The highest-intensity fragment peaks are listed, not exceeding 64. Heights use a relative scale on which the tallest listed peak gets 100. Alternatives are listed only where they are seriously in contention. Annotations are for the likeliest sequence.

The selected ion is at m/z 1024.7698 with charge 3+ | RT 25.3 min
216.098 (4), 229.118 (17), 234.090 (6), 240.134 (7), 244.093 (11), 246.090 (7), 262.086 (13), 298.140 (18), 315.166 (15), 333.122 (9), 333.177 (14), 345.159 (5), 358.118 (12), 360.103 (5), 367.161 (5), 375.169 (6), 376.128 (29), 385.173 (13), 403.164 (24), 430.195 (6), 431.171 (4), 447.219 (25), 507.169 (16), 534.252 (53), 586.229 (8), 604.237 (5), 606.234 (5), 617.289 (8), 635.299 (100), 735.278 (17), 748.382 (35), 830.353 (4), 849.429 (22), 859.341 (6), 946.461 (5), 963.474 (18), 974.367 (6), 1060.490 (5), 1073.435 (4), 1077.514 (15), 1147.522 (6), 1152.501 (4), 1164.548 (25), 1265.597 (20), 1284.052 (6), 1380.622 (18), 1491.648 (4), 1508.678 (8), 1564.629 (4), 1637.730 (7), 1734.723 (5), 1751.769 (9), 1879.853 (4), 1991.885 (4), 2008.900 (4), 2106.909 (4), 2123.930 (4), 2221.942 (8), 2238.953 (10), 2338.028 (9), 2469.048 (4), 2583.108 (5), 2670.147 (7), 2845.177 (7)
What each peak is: y3 +EGK at 333.177; y4 +N at 447.219; y5 +S at 534.252; y6 +T at 635.299; y7 +I at 748.382; y8 +T at 849.429; y9 +N at 963.474; y10 +N at 1077.514; y11 +S at 1164.548; y12 +T at 1265.597; y13 +D at 1380.622; y14 +Q at 1508.678; y15 +E at 1637.730; y16 +N at 1751.769; y17 +K at 1879.853; y18 +E at 2008.900; y19 +D at 2123.930; y20 +D at 2238.953; y21 +V at 2338.028; y22 +M at 2469.048; y23 +N at 2583.108; y24 +S at 2670.147; b2 +DI at 229.118; b3 +C[Propionamide] at 403.164; b5 +SN at 604.237; b6 +M at 735.278; b13 at 1564.629; y3-H2O at 315.166; y4-NH3 at 430.195; y6-H2O at 617.289; y10-NH3 at 1060.490; y11-NH3 at 1147.522; y14-NH3 at 1491.648; y18-NH3 at 1991.885; y19-NH3 at 2106.909; y20-NH3 at 2221.942; b5-H2O at 586.229; a3 at 375.169; NT internal at 216.098; C[Propionamide]S-CO internal at 234.090; NE internal at 244.093; NM internal at 246.090; C[Propionamide]S internal at 262.086; SNM internal at 333.122; NMV internal at 345.159; C[Propionamide]SN-H2O internal at 358.118; DDE internal at 360.103; C[Propionamide]SN internal at 376.128; C[Propionamide]SNM internal at 507.169
Peptide call: DIC[Propionamide]SNMVDDEKNEQDTSNNTITSNEGK (0.90)
Mods: propionamide on C3
Formula: C119H194N36O55S2
Calculated mass: 3071.2932 Da
Intensity explained: 87%
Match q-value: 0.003
Protein's organism: Plasmodium falciparum
Precursor neutral mass: 3071.288 Da

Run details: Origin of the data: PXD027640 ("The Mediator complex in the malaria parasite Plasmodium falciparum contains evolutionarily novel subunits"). Material from Plasmodium falciparum 3D7 was analysed. Recorded for this sample: strain: 3D7; genotype: PfMed31 HA-tagged; treatment: bait: PfMed31-HA. Cleavage enzyme: trypsin. Spectra were acquired on Q Exactive.